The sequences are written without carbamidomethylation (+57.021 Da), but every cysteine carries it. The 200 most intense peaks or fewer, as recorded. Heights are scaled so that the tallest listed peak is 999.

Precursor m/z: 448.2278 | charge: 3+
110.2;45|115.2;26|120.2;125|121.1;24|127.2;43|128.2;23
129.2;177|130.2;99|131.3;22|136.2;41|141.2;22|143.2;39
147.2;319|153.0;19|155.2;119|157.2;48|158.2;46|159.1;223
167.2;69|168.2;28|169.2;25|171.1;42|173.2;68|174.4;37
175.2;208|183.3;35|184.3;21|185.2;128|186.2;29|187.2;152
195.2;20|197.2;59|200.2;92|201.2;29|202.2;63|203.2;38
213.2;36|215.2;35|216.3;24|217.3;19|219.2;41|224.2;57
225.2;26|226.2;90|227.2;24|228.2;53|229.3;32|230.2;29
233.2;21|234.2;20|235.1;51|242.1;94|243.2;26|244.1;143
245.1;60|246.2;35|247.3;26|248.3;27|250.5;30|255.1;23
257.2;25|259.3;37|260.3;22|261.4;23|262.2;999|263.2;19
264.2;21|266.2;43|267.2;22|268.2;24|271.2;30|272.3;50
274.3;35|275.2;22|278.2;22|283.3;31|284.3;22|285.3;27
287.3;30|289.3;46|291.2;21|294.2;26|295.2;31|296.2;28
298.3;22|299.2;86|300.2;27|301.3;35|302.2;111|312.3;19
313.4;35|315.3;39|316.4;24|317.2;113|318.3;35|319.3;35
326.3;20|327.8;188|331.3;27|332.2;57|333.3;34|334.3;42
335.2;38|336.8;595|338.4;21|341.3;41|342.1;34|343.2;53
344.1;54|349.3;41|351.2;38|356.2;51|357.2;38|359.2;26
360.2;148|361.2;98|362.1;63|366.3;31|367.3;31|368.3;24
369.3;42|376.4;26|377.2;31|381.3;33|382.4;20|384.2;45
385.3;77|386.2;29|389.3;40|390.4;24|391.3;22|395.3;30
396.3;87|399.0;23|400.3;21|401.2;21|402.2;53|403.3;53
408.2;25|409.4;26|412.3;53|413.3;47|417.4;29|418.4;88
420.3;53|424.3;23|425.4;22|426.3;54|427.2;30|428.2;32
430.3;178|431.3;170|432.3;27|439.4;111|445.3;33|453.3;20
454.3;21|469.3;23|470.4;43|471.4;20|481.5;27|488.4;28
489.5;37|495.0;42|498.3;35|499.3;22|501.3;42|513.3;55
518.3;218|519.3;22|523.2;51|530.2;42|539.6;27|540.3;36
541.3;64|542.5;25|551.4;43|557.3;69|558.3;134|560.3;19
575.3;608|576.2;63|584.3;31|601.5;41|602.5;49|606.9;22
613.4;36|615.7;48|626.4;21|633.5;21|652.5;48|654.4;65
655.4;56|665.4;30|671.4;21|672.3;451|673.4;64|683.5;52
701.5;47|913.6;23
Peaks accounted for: 175.2 [y1 +R]; 360.2 [y3 +AN]; 518.3 [y5 +SA]; 575.3 [y6 +G]; 672.3 [y7 +P]; 336.8 [y7++]; 317.2 [b3 +DSN]; 159.1 [b3++]; 430.3 [b4 +I]; 558.3 [b6 +AG]; 671.4 [b7 +I]; 185.2 [b2-H2O]; 299.2 [b3-H2O]; 519.3 [y5 iso1]; 576.2 [y6 iso1]; 673.4 [y7 iso1]
Possible identities:
* DSNIAGIPGSAANR: 0.99
Theoretical neutral mass: 1341.6637 Da; Error: -1.6 ppm; Explained intensity: 27%; Precursor neutral mass: 1341.662 Da; Residues whose order the peaks leave open: D1-N3, A5-G6, S10-A11, A12-N13

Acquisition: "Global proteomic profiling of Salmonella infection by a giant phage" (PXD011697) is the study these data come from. Experimental condition: organism: Salmonella enterica serovar Typhimurium; material: cells; medium: M9CA medium with glucose. Digest: trypsin. Run on Orbitrap Fusion Lumos. Fragment m/z values are accurate only to about 0.5.